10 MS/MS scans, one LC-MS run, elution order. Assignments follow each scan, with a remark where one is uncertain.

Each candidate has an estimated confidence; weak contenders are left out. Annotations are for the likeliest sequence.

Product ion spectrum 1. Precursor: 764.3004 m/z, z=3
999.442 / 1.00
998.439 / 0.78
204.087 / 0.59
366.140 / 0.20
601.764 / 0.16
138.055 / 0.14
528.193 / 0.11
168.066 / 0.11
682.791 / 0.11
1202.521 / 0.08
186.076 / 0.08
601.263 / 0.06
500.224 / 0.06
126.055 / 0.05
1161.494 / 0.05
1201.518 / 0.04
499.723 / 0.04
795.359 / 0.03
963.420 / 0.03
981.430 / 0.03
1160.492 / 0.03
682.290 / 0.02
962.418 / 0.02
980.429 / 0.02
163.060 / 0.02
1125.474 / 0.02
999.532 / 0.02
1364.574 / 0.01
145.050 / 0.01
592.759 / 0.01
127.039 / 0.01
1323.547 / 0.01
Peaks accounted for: none
Interpretation: no peptide assigned

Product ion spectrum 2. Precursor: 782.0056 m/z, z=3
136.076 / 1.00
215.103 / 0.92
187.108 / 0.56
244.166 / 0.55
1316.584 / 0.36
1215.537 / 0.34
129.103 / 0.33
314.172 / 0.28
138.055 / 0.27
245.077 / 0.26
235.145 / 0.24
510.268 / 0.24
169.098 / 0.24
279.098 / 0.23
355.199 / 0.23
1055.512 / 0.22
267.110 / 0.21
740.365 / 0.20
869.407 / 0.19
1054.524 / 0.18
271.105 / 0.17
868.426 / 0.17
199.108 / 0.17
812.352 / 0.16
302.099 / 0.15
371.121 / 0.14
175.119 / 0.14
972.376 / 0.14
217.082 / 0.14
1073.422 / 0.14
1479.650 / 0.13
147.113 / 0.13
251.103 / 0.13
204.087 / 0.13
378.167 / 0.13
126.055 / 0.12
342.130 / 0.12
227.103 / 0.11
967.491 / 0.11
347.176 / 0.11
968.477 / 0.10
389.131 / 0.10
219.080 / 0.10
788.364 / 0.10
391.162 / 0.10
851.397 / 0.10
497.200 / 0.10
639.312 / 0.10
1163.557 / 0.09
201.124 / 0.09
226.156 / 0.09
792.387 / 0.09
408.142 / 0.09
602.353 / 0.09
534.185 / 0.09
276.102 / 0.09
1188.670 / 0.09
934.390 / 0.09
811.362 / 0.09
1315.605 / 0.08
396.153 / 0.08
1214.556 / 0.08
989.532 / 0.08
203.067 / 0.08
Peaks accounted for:
y1 +K: 147.113
y2 +P: 244.166
y3(2+) +E: 187.108
y4 +H: 510.268
y5 +Q[Deamidated]: 639.312
y6 +T: 740.365
y7 +Q[Deamidated]: 869.407
y8 +V: 968.477
y9 +S: 1055.512
y10 +C[Carbamidomethyl]: 1215.537
y11 +T: 1316.584
y12 +Y: 1479.650
y14(2+) +GS: 812.352
y16(2+) +DE: 934.390
b2 +VD: 215.103
b3 +V: 314.172
y1-H2O: 129.103
y2-H2O: 226.156
y3-H2O: 355.199
y7-H2O: 851.397
int. EP-CO: 199.108
int. DE-CO: 217.082
int. EP: 227.103
int. DE: 245.077
int. SY: 251.103
int. Q[Deamidated]H: 267.110
int. YD: 279.098
int. DEG: 302.099
int. DVY: 378.167
int. DEGS: 389.131
int. Q[Deamidated]HE: 396.153
int. YDE: 408.142
int. Q[Deamidated]TQ[Deamidated]H: 497.200
immonium Y: 136.076
Interpretation: VDVYDEGSYTC[Carbamidomethyl]SVQ[Deamidated]TQ[Deamidated]HEPK
How sure: fairly high

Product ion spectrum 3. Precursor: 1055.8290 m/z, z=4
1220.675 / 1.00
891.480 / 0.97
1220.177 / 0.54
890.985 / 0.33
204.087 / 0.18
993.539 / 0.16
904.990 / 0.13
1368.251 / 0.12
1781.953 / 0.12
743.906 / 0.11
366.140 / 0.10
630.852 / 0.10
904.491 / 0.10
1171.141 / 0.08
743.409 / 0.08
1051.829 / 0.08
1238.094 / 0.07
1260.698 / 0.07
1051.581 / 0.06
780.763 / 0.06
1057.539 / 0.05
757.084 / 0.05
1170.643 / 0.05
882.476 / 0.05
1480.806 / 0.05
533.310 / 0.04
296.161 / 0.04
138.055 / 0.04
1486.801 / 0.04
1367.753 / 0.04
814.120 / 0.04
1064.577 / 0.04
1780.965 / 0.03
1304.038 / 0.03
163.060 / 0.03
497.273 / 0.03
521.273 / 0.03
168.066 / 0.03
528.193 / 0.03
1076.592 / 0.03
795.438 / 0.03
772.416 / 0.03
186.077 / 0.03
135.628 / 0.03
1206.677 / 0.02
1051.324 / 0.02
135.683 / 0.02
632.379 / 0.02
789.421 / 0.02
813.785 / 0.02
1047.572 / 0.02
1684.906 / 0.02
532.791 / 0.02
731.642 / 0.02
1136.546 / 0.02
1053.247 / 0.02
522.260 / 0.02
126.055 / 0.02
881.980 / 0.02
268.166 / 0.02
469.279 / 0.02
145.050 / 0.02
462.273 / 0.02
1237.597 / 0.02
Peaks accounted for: none
Interpretation: unknown

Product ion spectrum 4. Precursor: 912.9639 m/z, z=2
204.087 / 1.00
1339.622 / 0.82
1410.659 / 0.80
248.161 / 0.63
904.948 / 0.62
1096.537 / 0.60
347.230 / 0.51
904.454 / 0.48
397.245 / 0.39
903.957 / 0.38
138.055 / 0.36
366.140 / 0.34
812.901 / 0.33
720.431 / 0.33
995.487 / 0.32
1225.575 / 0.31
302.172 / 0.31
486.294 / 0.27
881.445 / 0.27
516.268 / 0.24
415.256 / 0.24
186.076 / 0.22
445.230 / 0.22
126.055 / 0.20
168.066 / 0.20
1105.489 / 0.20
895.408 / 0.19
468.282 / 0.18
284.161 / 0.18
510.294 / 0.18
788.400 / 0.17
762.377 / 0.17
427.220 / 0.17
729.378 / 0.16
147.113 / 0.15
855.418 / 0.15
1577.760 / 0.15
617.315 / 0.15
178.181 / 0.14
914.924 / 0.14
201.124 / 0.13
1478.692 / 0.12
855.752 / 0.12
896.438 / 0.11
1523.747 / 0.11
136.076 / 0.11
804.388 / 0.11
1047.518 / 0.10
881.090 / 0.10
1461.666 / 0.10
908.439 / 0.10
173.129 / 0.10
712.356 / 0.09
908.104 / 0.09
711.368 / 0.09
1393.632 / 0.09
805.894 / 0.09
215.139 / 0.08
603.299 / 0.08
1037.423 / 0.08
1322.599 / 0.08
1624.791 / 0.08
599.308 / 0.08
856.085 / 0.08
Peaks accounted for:
y1 +K: 147.113
y2 +T: 248.161
y3 +V: 347.230
y4 +Y: 510.294
y6 +PL: 720.431
y8 +N[Deamidated]C[Carbamidomethyl]: 995.487
y9 +T: 1096.537
y10 +Q[Deamidated]: 1225.575
y11 +N: 1339.622
y12 +A: 1410.659
y13 +I: 1523.747
y13(2+): 762.377
y14 +T: 1624.791
y14(2+): 812.901
b2 +SI: 201.124
b3 +T: 302.172
b4 +I: 415.256
b5 +A: 486.294
b7 +NQ[Deamidated]: 729.378
b10 +TN[Deamidated]C[Carbamidomethyl]: 1105.489
b13 +PLY: 1478.692
b14 +V: 1577.760
y11-NH3: 1322.599
y12-NH3: 1393.632
y14-NH3(2+): 804.388
b3-H2O: 284.161
b4-H2O: 397.245
b5-H2O: 468.282
b7-H2O: 711.368
b7-NH3: 712.356
b13-NH3: 1461.666
a2: 173.129
precursor-H2O(2+): 903.957
int. IT: 215.139
immonium Y: 136.076
precursor-H2O(2+) M+1: 904.454
Interpretation: SITIANQ[Deamidated]TN[Deamidated]C[Carbamidomethyl]PLYVTK
How sure: high

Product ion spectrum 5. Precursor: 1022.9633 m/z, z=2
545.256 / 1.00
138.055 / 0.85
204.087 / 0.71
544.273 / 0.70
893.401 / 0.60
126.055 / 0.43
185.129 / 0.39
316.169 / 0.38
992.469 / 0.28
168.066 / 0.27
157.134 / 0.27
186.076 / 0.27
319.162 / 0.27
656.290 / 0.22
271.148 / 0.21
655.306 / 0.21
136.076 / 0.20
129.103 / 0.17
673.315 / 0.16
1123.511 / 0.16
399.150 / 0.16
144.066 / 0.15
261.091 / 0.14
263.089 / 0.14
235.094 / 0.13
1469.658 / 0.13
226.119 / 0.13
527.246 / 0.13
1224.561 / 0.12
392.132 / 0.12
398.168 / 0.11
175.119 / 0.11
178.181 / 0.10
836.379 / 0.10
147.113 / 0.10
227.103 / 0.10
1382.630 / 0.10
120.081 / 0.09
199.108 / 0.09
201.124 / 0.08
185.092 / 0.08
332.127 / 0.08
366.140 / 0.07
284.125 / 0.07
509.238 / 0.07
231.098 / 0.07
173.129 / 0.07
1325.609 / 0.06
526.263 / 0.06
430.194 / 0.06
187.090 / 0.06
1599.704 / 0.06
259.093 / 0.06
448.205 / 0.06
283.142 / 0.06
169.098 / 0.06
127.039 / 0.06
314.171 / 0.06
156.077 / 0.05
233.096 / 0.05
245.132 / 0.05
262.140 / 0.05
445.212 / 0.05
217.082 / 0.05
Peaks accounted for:
y1 +K: 147.113
y2 +D: 262.140
y3 +G: 319.162
y4 +Q[Deamidated]: 448.205
y5 +P: 545.256
y6 +Q: 673.315
y7 +Y: 836.379
y8 +G: 893.401
y9 +V: 992.469
y10 +M: 1123.511
y11 +T: 1224.561
y12 +T: 1325.609
y13 +G: 1382.630
y14 +S: 1469.658
b2 +AL: 185.129
b3 +M: 316.169
y1-H2O: 129.103
y4-H2O: 430.194
y5-H2O: 527.246
y6-H2O: 655.306
y6-NH3: 656.290
a2: 157.134
int. PQ[Deamidated]-CO: 199.108
int. ES: 217.082
int. QP: 226.119
int. PQ[Deamidated]: 227.103
int. TM: 233.096
int. MM-CO: 235.094
int. LM: 245.132
int. ME: 261.091
int. MM: 263.089
int. PQ[Deamidated]G: 284.125
int. MME: 392.132
int. PQ[Deamidated]GD: 399.150
immonium Y: 136.076
Interpretation: ALMMESGTTMVGYQPQ[Deamidated]GDK
How sure: medium
Runners-up: ALMMESGTTMVGYQ[Deamidated]PQGDK [very low]
The peaks do not settle the modification site.

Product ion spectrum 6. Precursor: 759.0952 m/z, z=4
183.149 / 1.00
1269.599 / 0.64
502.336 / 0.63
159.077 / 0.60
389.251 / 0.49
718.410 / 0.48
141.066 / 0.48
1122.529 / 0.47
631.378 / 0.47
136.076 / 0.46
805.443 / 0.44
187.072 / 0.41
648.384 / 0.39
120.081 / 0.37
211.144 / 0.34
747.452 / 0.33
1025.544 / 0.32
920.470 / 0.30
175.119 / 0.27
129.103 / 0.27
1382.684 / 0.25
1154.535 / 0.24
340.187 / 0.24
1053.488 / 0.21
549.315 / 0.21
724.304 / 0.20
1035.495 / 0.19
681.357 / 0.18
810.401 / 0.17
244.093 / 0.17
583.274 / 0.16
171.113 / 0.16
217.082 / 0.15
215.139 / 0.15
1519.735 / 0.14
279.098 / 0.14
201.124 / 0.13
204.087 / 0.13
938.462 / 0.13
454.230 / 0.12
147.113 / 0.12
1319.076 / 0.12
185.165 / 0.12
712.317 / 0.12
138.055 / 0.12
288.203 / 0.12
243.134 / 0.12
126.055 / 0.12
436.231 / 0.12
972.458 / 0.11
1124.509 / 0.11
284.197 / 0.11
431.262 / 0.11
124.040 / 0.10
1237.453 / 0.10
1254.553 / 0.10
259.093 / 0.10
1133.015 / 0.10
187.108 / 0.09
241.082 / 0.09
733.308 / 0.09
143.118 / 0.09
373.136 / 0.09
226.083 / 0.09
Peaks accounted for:
y1 +R: 175.119
y2 +I: 288.203
y3 +T: 389.251
y4 +L: 502.336
y5 +E: 631.378
y6 +S: 718.410
y7 +S: 805.443
y8 +D: 920.470
y9 +D: 1035.495
y10 +S: 1122.529
y11 +F: 1269.599
y12 +I: 1382.684
y13 +H: 1519.735
y19(2+): 1133.015
y21(2+) +NE: 1254.553
y22(2+) +E: 1319.076
b2 +GE: 187.072
y19-NH3(2+): 1124.509
a2: 159.077
int. PI-CO: 183.149
int. PI: 211.144
int. LT: 215.139
int. SE: 217.082
int. EN-H2O: 226.083
int. EE-H2O: 241.082
int. IE: 243.134
int. EN: 244.093
int. EE: 259.093
int. EPI: 340.187
int. ENE: 373.136
int. PIEN: 454.230
int. PIENE: 583.274
int. PIENEE: 712.317
immonium F: 120.081
Interpretation: GEPIENEEEDDEKHIFSDDSSELTIR
How sure: high

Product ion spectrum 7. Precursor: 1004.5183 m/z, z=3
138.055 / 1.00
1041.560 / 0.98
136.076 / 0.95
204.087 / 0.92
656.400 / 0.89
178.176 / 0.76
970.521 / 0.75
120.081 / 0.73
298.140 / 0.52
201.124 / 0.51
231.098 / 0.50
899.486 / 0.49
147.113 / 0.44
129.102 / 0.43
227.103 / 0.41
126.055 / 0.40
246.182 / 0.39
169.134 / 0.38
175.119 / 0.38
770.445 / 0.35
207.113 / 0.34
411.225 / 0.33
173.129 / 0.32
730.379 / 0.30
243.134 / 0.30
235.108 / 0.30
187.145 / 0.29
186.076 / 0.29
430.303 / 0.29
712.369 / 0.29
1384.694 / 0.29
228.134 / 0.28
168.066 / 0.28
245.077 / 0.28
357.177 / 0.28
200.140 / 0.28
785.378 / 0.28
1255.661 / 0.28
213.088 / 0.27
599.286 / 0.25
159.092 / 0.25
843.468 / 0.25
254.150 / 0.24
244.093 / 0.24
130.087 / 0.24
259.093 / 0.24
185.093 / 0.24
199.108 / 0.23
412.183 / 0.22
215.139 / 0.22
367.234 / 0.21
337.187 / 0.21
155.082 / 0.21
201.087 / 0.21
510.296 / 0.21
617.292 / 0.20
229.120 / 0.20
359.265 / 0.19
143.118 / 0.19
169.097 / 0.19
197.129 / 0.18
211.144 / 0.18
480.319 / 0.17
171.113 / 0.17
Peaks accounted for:
y1 +K: 147.113
y2 +V: 246.182
y3 +I: 359.265
y4 +A: 430.303
y6 +PE: 656.400
y7 +N: 770.445
y8 +E: 899.486
y9 +A: 970.521
y10 +A: 1041.560
y12 +DV: 1255.661
y13 +E: 1384.694
b2 +SF: 235.108
b6: 617.292
b7 +L: 730.379
b8 +I: 843.468
y1-H2O: 129.102
y1-NH3: 130.087
b6-H2O: 599.286
b7-H2O: 712.369
a2: 207.113
int. Q[Deamidated]GG: 244.093
int. GPV: 254.150
int. PEA: 298.140
int. NIE: 357.177
int. GPVL: 367.234
int. PEAI: 411.225
int. AENP: 412.183
int. PVLIG: 480.319
int. PEAIV: 510.296
immonium F: 120.081
Interpretation: SFQ[Deamidated]GPVLIGSAQ[Deamidated]GGVNIEDVAAENPEAIVK
How sure: low
Runners-up: SFQ[Deamidated]GPVLIGSAQGGVN[Deamidated]IEDVAAENPEAIVK [very low]; SFQ[Deamidated]GPVLIGSAQGGVNIEDVAAENPEAIVK at M+1 [very low]

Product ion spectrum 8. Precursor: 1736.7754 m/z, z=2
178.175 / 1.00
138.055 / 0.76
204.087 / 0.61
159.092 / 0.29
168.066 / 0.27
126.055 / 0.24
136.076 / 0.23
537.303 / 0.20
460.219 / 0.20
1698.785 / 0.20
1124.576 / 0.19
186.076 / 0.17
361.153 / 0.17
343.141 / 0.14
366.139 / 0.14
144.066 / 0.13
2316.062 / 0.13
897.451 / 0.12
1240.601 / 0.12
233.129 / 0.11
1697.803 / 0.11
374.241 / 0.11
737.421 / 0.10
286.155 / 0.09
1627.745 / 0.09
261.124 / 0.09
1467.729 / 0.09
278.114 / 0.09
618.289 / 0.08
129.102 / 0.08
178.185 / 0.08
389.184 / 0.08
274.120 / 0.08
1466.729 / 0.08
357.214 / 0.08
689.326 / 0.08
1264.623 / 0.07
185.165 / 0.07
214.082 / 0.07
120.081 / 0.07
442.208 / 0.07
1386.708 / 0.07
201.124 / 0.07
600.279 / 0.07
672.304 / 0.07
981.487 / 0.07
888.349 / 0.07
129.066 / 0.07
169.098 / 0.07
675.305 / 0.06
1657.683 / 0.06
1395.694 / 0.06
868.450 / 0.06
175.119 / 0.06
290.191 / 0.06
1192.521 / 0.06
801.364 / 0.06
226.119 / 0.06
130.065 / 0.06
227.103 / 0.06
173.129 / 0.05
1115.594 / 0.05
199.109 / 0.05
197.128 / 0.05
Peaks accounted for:
y3 +NLK: 374.241
y4 +Y: 537.303
y6 +SI: 737.421
y7 +C[Carbamidomethyl]: 897.451
y10 +DN[Deamidated]I: 1240.601
y13 +GGL: 1467.729
y14 +C[Carbamidomethyl]: 1627.745
y15 +A: 1698.785
y21: 2316.062
b3 +SSW: 361.153
b4 +V: 460.219
y1-H2O: 129.102
y3-NH3: 357.214
b3-H2O: 343.141
b4-H2O: 442.208
b15-H2O: 1657.683
int. PSGNYV: 618.289
immonium Y: 136.076
immonium W: 159.092
Interpretation: SSWVMTC[Carbamidomethyl]AYAPSGNYVAC[Carbamidomethyl]GGLDN[Deamidated]IC[Carbamidomethyl]SIYNLK
How sure: very low

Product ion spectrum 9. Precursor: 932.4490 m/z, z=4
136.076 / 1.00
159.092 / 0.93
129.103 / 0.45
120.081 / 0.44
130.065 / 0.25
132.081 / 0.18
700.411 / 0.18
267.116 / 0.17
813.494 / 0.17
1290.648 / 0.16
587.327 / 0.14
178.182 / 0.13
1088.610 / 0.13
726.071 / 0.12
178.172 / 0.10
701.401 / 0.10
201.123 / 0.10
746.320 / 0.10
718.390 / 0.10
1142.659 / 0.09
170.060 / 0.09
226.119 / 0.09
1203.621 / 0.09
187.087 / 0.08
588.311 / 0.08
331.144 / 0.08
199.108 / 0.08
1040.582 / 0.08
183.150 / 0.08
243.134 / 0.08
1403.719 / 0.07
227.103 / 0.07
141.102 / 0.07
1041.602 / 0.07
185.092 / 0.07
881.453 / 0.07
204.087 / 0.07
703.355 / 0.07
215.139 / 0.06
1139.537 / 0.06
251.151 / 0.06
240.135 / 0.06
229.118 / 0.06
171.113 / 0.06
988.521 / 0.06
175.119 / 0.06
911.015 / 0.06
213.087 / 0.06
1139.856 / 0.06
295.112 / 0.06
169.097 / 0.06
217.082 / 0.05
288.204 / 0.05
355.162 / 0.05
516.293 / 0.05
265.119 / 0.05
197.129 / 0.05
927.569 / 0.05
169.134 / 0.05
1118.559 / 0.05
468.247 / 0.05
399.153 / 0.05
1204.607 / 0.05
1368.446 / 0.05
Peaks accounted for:
y1 +R: 175.119
y2 +L: 288.204
y4 +NN: 516.293
y5 +A: 587.327
y6 +I: 700.411
y7 +I: 813.494
y9 +DI: 1041.602
y10 +T: 1142.659
b2 +EI: 243.134
a2: 215.139
immonium F: 120.081
immonium Y: 136.076
Interpretation: EIYC[Carbamidomethyl]HMTC[Carbamidomethyl]ATDTN[Deamidated]NIQVVFDAVTDIIIANNLR at M+1
How sure: medium
Runners-up: EIYC[Carbamidomethyl]HMTC[Carbamidomethyl]ATDTNNIQ[Deamidated]VVFDAVTDIIIANNLR at M+1 [very low]

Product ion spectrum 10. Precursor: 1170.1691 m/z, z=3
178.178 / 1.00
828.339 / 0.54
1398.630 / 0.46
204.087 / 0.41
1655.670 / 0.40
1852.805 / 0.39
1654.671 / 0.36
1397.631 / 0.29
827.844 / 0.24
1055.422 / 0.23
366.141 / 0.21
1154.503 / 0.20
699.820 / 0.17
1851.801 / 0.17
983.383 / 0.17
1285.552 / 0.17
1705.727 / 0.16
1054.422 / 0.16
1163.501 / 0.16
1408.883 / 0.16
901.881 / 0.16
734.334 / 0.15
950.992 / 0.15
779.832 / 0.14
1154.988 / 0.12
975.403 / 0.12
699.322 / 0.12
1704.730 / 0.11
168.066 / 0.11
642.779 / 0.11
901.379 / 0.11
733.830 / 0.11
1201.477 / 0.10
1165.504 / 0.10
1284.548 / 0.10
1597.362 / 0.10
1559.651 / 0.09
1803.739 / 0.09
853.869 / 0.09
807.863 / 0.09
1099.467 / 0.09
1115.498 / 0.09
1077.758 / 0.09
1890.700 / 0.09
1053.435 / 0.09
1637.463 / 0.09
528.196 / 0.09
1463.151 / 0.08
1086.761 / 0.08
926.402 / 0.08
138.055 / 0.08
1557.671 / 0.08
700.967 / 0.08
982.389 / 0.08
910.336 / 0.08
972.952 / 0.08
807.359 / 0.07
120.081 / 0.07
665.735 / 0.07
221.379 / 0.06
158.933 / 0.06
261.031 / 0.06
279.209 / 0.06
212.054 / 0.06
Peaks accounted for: none
Interpretation: no reliable match

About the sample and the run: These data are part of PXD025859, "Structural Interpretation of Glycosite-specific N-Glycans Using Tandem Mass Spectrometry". The sample: organism: Mus musculus; material: brain; treatment: sialidase. Proteins were proteolysed with trypsin. Which instrument and fragmentation? Orbitrap Fusion Lumos and HCD.